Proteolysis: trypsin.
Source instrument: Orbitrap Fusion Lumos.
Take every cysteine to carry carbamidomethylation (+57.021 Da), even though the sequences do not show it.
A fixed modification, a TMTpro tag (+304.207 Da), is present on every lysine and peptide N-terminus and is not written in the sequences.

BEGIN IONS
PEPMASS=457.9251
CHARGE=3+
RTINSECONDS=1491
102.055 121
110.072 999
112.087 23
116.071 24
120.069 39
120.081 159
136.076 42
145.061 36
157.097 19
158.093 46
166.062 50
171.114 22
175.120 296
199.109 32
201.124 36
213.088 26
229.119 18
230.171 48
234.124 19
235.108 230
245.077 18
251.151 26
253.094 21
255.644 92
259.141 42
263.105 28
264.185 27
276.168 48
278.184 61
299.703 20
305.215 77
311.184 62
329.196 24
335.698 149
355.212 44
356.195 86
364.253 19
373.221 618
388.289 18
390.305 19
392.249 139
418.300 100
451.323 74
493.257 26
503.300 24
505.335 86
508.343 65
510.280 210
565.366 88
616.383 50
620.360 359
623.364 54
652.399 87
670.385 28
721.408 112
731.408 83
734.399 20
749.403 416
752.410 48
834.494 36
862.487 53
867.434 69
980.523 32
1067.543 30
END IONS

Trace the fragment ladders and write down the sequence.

Charge 3+ and m/z 457.9251 put the neutral mass of the precursor at 1370.753 Da.

Start at 19.018 (water plus a proton) and follow the y series from the C-terminus:
y1 175.120: +156.102 = R
y2 276.168: +101.048 = T
y3 373.221: +97.053 = P
y4 510.280: +137.059 = H
y5 623.364: +113.084 = L/I
y6 752.410: +129.046 = E
y7 867.434: +115.024 = D
y8 980.523: +113.089 = L/I
Spacing between the final y ion and MH+: 391.24 = S with the terminal +304.21

For the b series, read from the N-terminus and start from a proton (1.007):
b1 392.249: +391.242 = S with the terminal +304.21
b2 505.335: +113.086 = L/I
b3 620.360: +115.025 = D
b4 749.403: +129.043 = E
b5 862.487: +113.084 = L/I

Matched to SLDEIHPTR, 1370.748 Da calc. Caveat: nothing in these steps tells L from I.

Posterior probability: 99%
Explained peaks: 102.055 immonium E, 110.072 immonium H, 112.087 immonium R-NH3, 158.093 y1-NH3, 171.114 internal PT-CO, 175.120 y1, 199.109 internal PT, 201.124 internal LD-CO, 229.119 internal LD, 245.077 internal DE, 251.151 internal IH, 255.644 y4++, 259.141 y2-NH3, 276.168 y2, 305.215 whole tag, 355.212 y3-H2O, 356.195 y3-NH3, 364.253 a1, 373.221 y3, 392.249 b1, 493.257 y4-NH3, 505.335 b2, 510.280 y4, 620.360 b3, 623.364 y5, 721.408 a4, 734.399 y6-H2O, 749.403 b4, 752.410 y6, 834.494 a5, 862.487 b5, 867.434 y7, 980.523 y8